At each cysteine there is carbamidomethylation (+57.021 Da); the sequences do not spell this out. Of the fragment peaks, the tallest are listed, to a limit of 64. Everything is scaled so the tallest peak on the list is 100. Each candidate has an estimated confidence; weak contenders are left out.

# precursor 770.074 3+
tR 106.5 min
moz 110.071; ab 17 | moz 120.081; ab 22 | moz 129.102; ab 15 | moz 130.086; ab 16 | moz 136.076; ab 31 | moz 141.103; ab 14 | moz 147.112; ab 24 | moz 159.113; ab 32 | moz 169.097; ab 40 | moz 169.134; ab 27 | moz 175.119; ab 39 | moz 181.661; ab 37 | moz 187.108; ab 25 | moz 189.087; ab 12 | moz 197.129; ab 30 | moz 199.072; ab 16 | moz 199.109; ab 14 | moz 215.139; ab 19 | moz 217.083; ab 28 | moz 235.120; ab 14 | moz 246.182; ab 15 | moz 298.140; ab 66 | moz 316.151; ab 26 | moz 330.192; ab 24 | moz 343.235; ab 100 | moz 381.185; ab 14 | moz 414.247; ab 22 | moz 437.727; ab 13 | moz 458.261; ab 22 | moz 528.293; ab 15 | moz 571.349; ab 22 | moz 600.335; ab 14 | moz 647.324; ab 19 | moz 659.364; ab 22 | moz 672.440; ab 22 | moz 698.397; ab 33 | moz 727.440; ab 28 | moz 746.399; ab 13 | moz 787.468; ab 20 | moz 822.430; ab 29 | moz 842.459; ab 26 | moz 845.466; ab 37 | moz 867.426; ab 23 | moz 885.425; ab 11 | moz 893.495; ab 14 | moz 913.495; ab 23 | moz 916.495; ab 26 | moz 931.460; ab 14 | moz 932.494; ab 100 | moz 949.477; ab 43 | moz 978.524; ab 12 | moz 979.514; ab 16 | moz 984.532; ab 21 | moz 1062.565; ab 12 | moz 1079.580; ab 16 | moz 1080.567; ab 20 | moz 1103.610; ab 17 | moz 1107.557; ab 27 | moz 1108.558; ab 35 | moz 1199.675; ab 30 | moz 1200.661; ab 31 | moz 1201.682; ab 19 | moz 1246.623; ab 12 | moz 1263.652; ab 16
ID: HPDVQTTLGLSNISFGLNPAAR
Est. probability: 90%
PTMs: none | Intensity explained: 24% | Bonds covered: 9 of 21 | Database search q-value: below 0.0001 | Measured neutral mass: 2307.200 Da | Order taken from the database: H1-P2, D3-G9, S11-I13, G16-L17, P19-A21
Peak labels: 110.071 immonium H, 120.081 immonium F, 175.119 y1, 235.120 b2, 381.185 b7-H2O(2+), 414.247 y4, 437.727 b8-H2O(2+), 528.293 y5, 698.397 y7, 845.466 y8, 931.460 b9-H2O, 932.494 y9, 949.477 b9, 1062.565 b10

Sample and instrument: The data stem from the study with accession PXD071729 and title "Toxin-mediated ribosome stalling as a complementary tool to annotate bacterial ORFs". The sample material stems from Mycobacterium tuberculosis H37Rv. The digestion used trypsin. Source instrument: Orbitrap Eclipse.